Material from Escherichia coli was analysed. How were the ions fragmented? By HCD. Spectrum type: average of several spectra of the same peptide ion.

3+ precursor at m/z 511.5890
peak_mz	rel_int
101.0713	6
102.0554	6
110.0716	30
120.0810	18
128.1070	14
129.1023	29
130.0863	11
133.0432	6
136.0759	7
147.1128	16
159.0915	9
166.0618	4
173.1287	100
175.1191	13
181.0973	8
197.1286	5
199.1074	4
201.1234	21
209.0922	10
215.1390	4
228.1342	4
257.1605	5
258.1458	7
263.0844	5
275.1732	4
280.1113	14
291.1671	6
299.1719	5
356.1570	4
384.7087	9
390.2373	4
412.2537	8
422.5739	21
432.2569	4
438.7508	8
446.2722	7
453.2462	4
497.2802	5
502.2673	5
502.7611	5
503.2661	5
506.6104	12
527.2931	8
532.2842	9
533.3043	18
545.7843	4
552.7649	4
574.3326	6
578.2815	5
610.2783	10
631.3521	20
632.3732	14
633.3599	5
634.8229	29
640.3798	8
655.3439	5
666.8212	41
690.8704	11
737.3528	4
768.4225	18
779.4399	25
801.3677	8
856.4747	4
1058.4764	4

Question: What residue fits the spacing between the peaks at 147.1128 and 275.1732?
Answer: The separation is 128.0604, consistent with glutamine (Q) at residue mass 128.0586.

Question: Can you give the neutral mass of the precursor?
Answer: By the relation M = (m/z − 1.00728) × 3, M is 1531.745 Da.

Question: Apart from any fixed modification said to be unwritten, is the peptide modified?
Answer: Yes, report oxidation on M6.

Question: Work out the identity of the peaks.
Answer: 101.0713 (immonium Q); 129.1023 (y1-H2O); 130.0863 (y1-NH3); 147.1128 (y1); 159.0915 (immonium W); 173.1287 (a2); 201.1234 (b2); 257.1605 (y2-H2O); 258.1458 (y2-NH3); 275.1732 (y2); 532.2842 (y4); 552.7649 (y9++); 578.2815 (y10-CH4SO++); 610.2783 (y10++); 634.8229 (y11-CH4SO++); 666.8212 (y11++)

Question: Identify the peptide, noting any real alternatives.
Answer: SILDRM[+15.9949]PGDAWQK - 0.99

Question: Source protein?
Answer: 1,4-alpha-glucan branching enzyme GlgB (glgB, P07762), residues 534 to 546.

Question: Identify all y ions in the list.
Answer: y1, y2, y4, y9, y10 and y11.